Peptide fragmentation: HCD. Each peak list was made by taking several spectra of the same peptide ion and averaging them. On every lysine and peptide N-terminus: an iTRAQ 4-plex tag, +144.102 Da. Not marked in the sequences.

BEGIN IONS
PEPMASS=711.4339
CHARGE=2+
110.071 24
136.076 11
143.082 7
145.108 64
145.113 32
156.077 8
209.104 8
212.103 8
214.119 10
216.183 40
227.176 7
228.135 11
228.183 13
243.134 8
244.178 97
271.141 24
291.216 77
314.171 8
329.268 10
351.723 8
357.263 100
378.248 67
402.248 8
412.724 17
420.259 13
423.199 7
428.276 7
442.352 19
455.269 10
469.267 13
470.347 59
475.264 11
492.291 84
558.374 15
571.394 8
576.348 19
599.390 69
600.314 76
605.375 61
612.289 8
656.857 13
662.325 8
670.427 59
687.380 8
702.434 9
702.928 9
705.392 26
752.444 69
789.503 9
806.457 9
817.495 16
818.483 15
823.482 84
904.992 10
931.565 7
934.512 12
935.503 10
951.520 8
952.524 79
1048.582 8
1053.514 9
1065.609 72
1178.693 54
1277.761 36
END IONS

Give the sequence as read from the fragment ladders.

Precursor m/z 711.4339 at 2+ works out to 1420.853 Da neutral mass.

For the y series, read from the C-terminus and start from water plus a proton (19.018):
y1 291.216: +272.198 = K(+144.10)
y2 378.248: +87.032 = S
y3 492.291: +114.043 = N
y4 605.375: +113.084 = L/I
y5 752.444: +147.069 = F
y6 823.482: +71.038 = A
y7 952.524: +129.042 = E
y8 1065.609: +113.085 = L/I
y9 1178.693: +113.084 = L/I
Subtracting the last y ion from MH+: 243.17 = V with the terminal +144.10

The b series is read from the N-terminus and starts from a proton (1.007):
b1 244.178: +243.171 = V with the terminal +144.10
b2 357.263: +113.085 = L/I
b3 470.347: +113.084 = L/I
b4 599.390: +129.043 = E
b5 670.427: +71.037 = A
b6 817.495: +147.068 = F

matched_peptide = VILEAFLNSK; calculated_mass = 1420.853 Da. The masses do not tell L from I, so that choice is not read from the ladders.

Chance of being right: 0.99
Fragment assignments: 145.11 tag ion; 216.18 a(1); 227.18 int. IL; 228.14 int. LN; 243.13 int. LE; 244.18 b(1); 291.22 y(1); 314.17 int. LEA; 329.27 a(2); 357.26 b(2); 378.25 y(2); 442.35 a(3); 470.35 b(3); 475.26 y(3)-NH3; 492.29 y(3); 571.39 a(4); 599.39 b(4); 605.38 y(4); 670.43 b(5); 702.43 p-H2O++; 702.93 p-NH3++; 752.44 y(5); 789.50 a(6); 806.46 y(6)-NH3; 817.50 b(6); 823.48 y(6); 934.51 y(7)-H2O; 935.50 y(7)-NH3; 952.52 y(7); 1048.58 y(8)-NH3; 1065.61 y(8); 1178.69 y(9)